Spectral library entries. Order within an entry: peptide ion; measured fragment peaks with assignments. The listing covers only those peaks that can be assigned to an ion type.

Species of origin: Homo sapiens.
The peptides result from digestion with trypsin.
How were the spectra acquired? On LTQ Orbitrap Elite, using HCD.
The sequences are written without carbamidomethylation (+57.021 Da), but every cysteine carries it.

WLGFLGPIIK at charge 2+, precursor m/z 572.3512
120.081	42	immonium F
129.102	10	y1-H2O
130.085	9	y1-NH3
147.112	17	y1
159.091	77	immonium W
183.149	11	int PI-CO
211.144	10	int PI
260.196	18	y2
268.165	19	int LGP
272.175	91	a2
300.169	17	b2
318.179	7	int LGF
324.227	6	int PII
357.192	11	b3
375.199	6	int GFLG
381.249	11	int LGPI
470.330	20	y4
527.354	47	y5
640.436	20	y6
787.500	10	y7
844.526	100	y8
957.608	41	y9
Reliability: firm

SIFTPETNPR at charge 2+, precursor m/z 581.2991
120.081	33	immonium F
173.128	73	a2
199.108	2	int TP
201.123	32	b2
221.128	14	int FT-CO
227.102	4	int PE
231.113	1	int FT-H2O
249.124	13	int FT
255.145	4	y2-NH3
272.169	7	y2
330.180	3	b3-H2O
348.190	11	b3
357.182	35	y6++
369.189	2	y3-NH3
386.215	2	y3
407.706	3	y7++
442.192	2	int PETN
449.237	3	b4
472.235	9	y8-H2O++
487.261	14	y4
572.294	2	prec-H2O++
616.306	9	y5
696.335	3	y6-NH3
713.356	100	y6
814.406	25	y7
943.461	6	y8-H2O
961.474	44	y8
Reliability: firm

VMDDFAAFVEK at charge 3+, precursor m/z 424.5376
120.081	100	immonium F
129.102	13	y1-H2O
130.086	10	y1-NH3
147.113	22	y1
191.118	15	int FA-CO
201.122	4	int VE-CO
203.121	22	a2
219.112	20	int FA
219.149	15	int FV-CO
229.118	5	int VE
231.061	3	int DD
231.116	12	b2
235.107	4	int DF-CO
247.073	4	int MD
247.144	8	int FV
258.145	29	y2-H2O
261.648	4	y4++
263.103	7	int DF
276.155	27	y2
290.148	5	int FAA
318.182	6	int AFV
334.138	3	int DFA
346.144	5	b3
362.101	20	int MDD
375.223	26	y3
378.129	12	int DDF
447.226	2	int AFVE
461.170	19	b4
509.167	4	int MDDF
522.291	30	y4
580.241	8	a5
593.328	29	y5
608.233	5	b5
664.365	8	y6
Reliability: firm